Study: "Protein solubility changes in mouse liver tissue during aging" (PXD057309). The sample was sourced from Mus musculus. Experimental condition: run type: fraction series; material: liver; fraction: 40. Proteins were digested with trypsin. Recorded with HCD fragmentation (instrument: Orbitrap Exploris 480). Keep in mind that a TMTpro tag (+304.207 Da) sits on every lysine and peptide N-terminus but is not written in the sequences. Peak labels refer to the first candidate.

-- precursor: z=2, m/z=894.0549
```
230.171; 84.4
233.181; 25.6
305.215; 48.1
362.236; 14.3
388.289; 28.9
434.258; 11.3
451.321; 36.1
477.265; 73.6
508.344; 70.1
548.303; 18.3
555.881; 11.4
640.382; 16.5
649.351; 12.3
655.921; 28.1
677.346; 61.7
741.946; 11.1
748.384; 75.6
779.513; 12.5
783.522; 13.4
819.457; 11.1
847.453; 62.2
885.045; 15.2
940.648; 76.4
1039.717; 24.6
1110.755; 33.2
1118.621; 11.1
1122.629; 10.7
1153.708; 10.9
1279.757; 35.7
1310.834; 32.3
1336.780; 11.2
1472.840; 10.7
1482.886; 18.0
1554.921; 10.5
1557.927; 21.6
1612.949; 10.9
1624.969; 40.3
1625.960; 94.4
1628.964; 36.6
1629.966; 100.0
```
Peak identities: 451.321 -> y1 +K; 508.344 -> y2 +G; 940.648 -> y3 +K; 1039.717 -> y4 +V; 1110.755 -> y5 +A; 555.881 -> y5++; 1310.834 -> y7 +AE; 655.921 -> y7++; 362.236 -> b1 +G; 477.265 -> b2 +D; 548.303 -> b3 +A; 677.346 -> b4 +E; 748.384 -> b5 +A; 847.453 -> b6 +V; 1279.757 -> b7 +K; 640.382 -> b7++; 1336.780 -> b8 +G; 649.351 -> a4; 819.457 -> a6; 885.045 -> precursor-H2O++; 305.215 -> whole tag
Potential peptides: {"GDAEAVKGK": "99%"}
Modifications: only the fixed ones; Matched intensity: 58%; Backbone bonds with an ion: 8 of 8; Protein match: Legumain (Lgmn, O89017); Observed mass: 1786.095 Da; Residues whose order the peaks leave open: none